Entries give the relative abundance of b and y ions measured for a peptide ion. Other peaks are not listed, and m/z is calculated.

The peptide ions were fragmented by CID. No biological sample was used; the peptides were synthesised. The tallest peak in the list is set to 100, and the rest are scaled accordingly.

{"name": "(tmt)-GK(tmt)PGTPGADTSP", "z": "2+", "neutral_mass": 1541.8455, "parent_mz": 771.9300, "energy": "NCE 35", "data": [[419.177, 1, "y(4)+"], [527.326, 4, "b(7)++"], [562.845, 5, "b(8)++"], [620.359, 99, "b(9)++"], [644.289, 26, "y(7)+"], [670.882, 35, "b(10)++"], [714.398, 100, "b(11)++"], [745.336, 3, "y(8)+"], [798.524, 1, "b(4)+"], [899.411, 25, "y(10)+"], [1124.683, 1, "b(8)+"], [1239.710, 2, "b(9)+"]]}

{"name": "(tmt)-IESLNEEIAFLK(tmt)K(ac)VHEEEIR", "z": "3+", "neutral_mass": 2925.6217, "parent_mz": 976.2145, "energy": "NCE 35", "data": [[288.203, 12, "y(2)+"], [338.169, 1, "y(5)++"], [343.254, 20, "b(1)+"], [406.698, 2, "y(6)++"], [417.246, 9, "y(3)+"], [456.233, 6, "y(7)++"], [472.297, 29, "b(2)+"], [541.285, 10, "y(8)++"], [546.288, 34, "y(4)+"], [559.329, 21, "b(3)+"], [672.413, 21, "b(4)+"], [675.331, 41, "y(5)+"], [719.914, 14, "y(9)++"], [776.456, 35, "y(10)++"], [786.456, 37, "b(5)+"], [812.390, 69, "y(6)+"], [849.991, 39, "y(11)++"], [885.509, 41, "y(12)++"], [911.458, 76, "y(7)+"], [915.498, 29, "b(6)+"], [923.540, 56, "b(12)++"], [942.051, 46, "y(13)++"], [1006.573, 26, "y(14)++"], [1008.593, 76, "b(13)++"], [1044.541, 78, "b(7)+"], [1058.127, 50, "b(14)++"], [1071.094, 9, "y(15)++"], [1081.564, 37, "y(8)+"], [1126.656, 56, "b(15)++"], [1128.115, 33, "y(16)++"], [1157.625, 29, "b(8)+"], [1184.657, 27, "y(17)++"], [1191.178, 24, "b(16)++"], [1228.662, 88, "b(9)+"], [1255.699, 47, "b(17)++"], [1292.695, 58, "y(19)++"], [1320.220, 100, "b(18)++"], [1375.731, 26, "b(10)+"], [1376.762, 68, "b(19)++"], [1438.822, 22, "y(9)+"], [1488.815, 10, "b(11)+"], [1551.906, 10, "y(10)+"], [1698.974, 6, "y(11)+"], [1770.011, 2, "y(12)+"], [1846.073, 3, "b(12)+"]]}

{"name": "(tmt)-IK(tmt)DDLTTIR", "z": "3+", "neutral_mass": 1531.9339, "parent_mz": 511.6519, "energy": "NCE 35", "data": [[175.119, 12, "y(1)+"], [343.254, 3, "b(1)+"], [350.760, 4, "b(2)++"], [359.708, 6, "y(6)++"], [389.251, 2, "y(3)+"], [408.273, 62, "b(3)++"], [417.222, 5, "y(7)++"], [465.787, 100, "b(4)++"], [490.298, 9, "y(4)+"], [522.329, 5, "b(5)++"], [572.853, 9, "b(6)++"], [595.851, 10, "y(8)++"], [603.382, 49, "y(5)+"], [623.376, 30, "b(7)++"], [679.918, 28, "b(8)++"], [700.512, 2, "b(2)+"], [718.409, 28, "y(6)+"], [815.539, 1, "b(3)+"], [833.436, 2, "y(7)+"]]}

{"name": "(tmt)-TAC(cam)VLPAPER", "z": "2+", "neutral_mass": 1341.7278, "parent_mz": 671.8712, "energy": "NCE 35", "data": [[304.162, 1, "y(2)+"], [331.218, 13, "b(1)+"], [341.698, 7, "y(6)++"], [401.214, 10, "y(3)+"], [402.255, 13, "b(2)+"], [471.247, 5, "y(8)++"], [472.251, 5, "y(4)+"], [562.286, 29, "b(3)+"], [569.304, 52, "y(5)+"], [661.354, 30, "b(4)+"], [682.388, 20, "y(6)+"], [774.438, 100, "b(5)+"], [781.457, 15, "y(7)+"], [871.491, 6, "b(6)+"], [941.487, 28, "y(8)+"], [942.528, 58, "b(7)+"], [1012.524, 37, "y(9)+"], [1039.581, 1, "b(8)+"], [1168.623, 21, "b(9)+"]]}

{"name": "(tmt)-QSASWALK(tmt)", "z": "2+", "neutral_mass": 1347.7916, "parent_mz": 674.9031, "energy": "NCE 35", "data": [[358.229, 43, "b(1)+"], [376.276, 65, "y(1)+"], [417.258, 5, "y(5)++"], [445.261, 27, "b(2)+"], [489.360, 51, "y(2)+"], [516.298, 33, "b(3)+"], [560.397, 51, "y(3)+"], [603.330, 39, "b(4)+"], [746.476, 39, "y(4)+"], [789.409, 25, "b(5)+"], [833.508, 55, "y(5)+"], [860.446, 59, "b(6)+"], [904.545, 32, "y(6)+"], [973.530, 53, "b(7)+"], [991.577, 100, "y(7)+"]]}